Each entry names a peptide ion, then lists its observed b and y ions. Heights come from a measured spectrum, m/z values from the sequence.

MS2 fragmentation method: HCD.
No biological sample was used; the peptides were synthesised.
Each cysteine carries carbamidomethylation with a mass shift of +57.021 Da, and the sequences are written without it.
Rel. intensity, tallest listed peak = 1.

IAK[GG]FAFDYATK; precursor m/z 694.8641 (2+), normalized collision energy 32
```
(147.113 | 0.09) "y1"
(185.128 | 0.10) "b2"
(248.160 | 0.18) "y2"
(319.198 | 0.13) "y3"
(427.266 | 0.50) "b3"
(482.261 | 0.25) "y4"
(597.288 | 0.15) "y5"
(602.803 | 0.39) "y9++"
(638.322 | 0.18) "y10++"
(645.372 | 0.04) "b5"
(744.356 | 0.28) "y6"
(792.440 | 0.02) "b6"
(815.393 | 0.61) "y7"
(907.467 | 0.02) "b7"
(962.462 | 1.00) "y8"
(1070.531 | 0.01) "b8"
(1141.568 | 0.01) "b9"
(1204.600 | 0.17) "y9"
(1275.637 | 0.09) "y10"
```

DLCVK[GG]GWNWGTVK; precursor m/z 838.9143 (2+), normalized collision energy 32
```
(147.113 | 0.11) "y1"
(229.118 | 0.13) "b2"
(246.181 | 0.09) "y2"
(347.229 | 0.05) "y3"
(389.149 | 0.48) "b3"
(404.250 | 0.21) "y4"
(488.217 | 0.06) "b4"
(590.330 | 0.26) "y5"
(595.309 | 0.10) "y9++"
(644.844 | 0.06) "y10++"
(704.373 | 0.24) "y6"
(724.859 | 0.11) "y11++"
(730.355 | 0.07) "b5"
(787.377 | 0.03) "b6"
(890.452 | 0.17) "y7"
(947.473 | 1.00) "y8"
(973.456 | 0.03) "b7"
(1189.611 | 0.60) "y9"
(1288.680 | 0.18) "y10"
(1431.647 | 0.02) "b11"
(1448.710 | 0.05) "y11"
```

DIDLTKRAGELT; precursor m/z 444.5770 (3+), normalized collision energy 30
```
(120.066 | 1.00) "y1"
(229.118 | 0.52) "b2"
(233.150 | 0.10) "y2"
(344.145 | 0.40) "b3"
(387.727 | 0.03) "y7++"
(438.251 | 0.10) "y8++"
(457.229 | 0.02) "b4"
(494.793 | 0.09) "y9++"
(550.291 | 0.33) "b10++"
(552.306 | 0.65) "y10++"
(606.833 | 0.08) "b11++"
(646.352 | 0.04) "y6"
(774.447 | 0.05) "y7"
(875.495 | 0.10) "y8"
(1099.574 | 0.06) "b10"
```

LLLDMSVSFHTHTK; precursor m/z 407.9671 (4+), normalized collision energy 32
```
(147.113 | 1.00) "y1"
(227.175 | 0.30) "b2"
(248.160 | 0.11) "y2"
(312.167 | 0.15) "y5++"
(340.259 | 0.04) "b3"
(385.219 | 0.08) "y3"
(385.701 | 0.09) "y6++"
(429.217 | 0.20) "y7++"
(455.286 | 0.16) "b4"
(478.751 | 0.05) "y8++"
(486.267 | 0.16) "y4"
(522.267 | 0.05) "y9++"
(587.787 | 0.03) "y10++"
(623.326 | 0.18) "y5"
(770.394 | 0.07) "y6"
(857.426 | 0.20) "y7"
```